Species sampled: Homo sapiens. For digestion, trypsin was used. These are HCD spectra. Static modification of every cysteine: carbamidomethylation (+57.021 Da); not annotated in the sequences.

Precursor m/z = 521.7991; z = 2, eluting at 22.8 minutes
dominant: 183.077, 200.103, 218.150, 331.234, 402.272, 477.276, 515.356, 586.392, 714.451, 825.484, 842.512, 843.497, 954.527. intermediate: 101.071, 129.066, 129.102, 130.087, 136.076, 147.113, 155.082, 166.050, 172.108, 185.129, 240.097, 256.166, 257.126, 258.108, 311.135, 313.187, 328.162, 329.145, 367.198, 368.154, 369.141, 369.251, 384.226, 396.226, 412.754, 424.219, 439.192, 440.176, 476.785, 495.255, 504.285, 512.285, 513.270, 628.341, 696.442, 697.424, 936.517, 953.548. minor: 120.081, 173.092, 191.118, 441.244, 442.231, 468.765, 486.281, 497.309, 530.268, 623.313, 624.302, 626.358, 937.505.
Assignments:
b2 200.103
y8 843.497
y4 402.272
b2-NH3 183.077
y6 586.392
y7 714.451
y2 218.150
y5 515.356
y9-NH3 954.527
y3 331.234
y1 147.113
b3 329.145
a2 172.108
immonium Q 101.071
y7-NH3 697.424
b3-H2O 311.135
internal AIA 256.166
y1-H2O 129.102
internal QQ[Deamidated] 258.108
internal AIAL 369.251
internal QAIA 384.226
internal AI 185.129
b4-NH3 440.176
b4-H2O 439.192
internal QAI 313.187
y1-NH3 130.087
internal Q[Deamidated]QAI 442.231
b6-NH3 624.302
b6-H2O 623.313
y9++ 486.281
Candidate: AQQ[Deamidated]QAIALAK
Confidence in the match: 0.99
Elemental formula: C45H79N13O15; Precursor error: +1.7 ppm; Intensity explained: 70%; Bonds covered: 9 of 9; Neutral mass: 1041.584 Da